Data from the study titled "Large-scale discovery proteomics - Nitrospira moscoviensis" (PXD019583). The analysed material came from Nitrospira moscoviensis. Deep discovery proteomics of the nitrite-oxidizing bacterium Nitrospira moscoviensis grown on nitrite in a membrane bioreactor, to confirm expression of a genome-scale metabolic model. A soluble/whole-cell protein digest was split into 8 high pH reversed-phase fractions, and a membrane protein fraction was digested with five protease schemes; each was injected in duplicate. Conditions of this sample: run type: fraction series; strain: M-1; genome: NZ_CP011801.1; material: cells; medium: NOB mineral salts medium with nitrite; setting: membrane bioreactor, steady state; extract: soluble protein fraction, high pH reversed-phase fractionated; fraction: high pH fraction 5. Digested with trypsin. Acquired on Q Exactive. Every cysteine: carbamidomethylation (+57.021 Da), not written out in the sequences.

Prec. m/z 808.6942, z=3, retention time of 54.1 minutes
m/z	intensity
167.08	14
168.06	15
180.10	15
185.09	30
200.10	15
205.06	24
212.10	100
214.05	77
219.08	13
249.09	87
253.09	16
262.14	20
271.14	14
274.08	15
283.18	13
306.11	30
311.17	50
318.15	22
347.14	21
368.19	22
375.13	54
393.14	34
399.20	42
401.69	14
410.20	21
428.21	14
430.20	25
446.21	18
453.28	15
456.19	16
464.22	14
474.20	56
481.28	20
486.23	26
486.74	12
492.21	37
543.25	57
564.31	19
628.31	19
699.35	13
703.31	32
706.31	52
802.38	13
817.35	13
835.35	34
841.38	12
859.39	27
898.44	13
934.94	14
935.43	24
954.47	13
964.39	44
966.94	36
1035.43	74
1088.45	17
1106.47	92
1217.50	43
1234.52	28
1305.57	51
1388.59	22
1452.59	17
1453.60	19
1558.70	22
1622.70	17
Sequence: TM(ox)GSVPNVGLM(ox)AQAAEEYGSHDK [99%]
Chemical formula: C100H158N28O38S2
Theoretical neutral mass: 2423.0733 Da
Matched intensity: 80%
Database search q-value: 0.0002
Labelled peaks: 185.09 -> b2-CH4SO, 200.10 -> y3++, 205.06 -> internal M(ox)G, 212.10 -> internal PN, 219.08 -> internal M(ox)A, 249.09 -> b2, 253.09 -> internal HD, 262.14 -> y2, 271.14 -> internal NVG, 306.11 -> b3, 311.17 -> internal VPN, 318.15 -> internal GLM(ox), 347.14 -> internal M(ox)AQ, 368.19 -> internal PNVG, 375.13 -> b4-H2O, 393.14 -> b4, 399.20 -> y3, 428.21 -> b5-CH4SO, 464.22 -> a5, 474.20 -> b5-H2O, 481.28 -> internal PNVGL, 486.23 -> y4, 492.21 -> b5, 543.25 -> y5, 628.31 -> internal PNVGLM(ox), 703.31 -> b7, 706.31 -> y6, 802.38 -> b8, 817.35 -> y7-H2O, 835.35 -> y7, 841.38 -> b9-H2O, 859.39 -> b9, 954.47 -> b10-H2O, 964.39 -> y8, 966.94 -> y18++, 1035.43 -> y9, 1088.45 -> y10-H2O, 1106.47 -> y10, 1217.50 -> y11-NH3, 1234.52 -> y11, 1305.57 -> y12, 1452.59 -> y13, 1453.60 -> y13 13C, 1558.70 -> y15-CH4SO, 1622.70 -> y15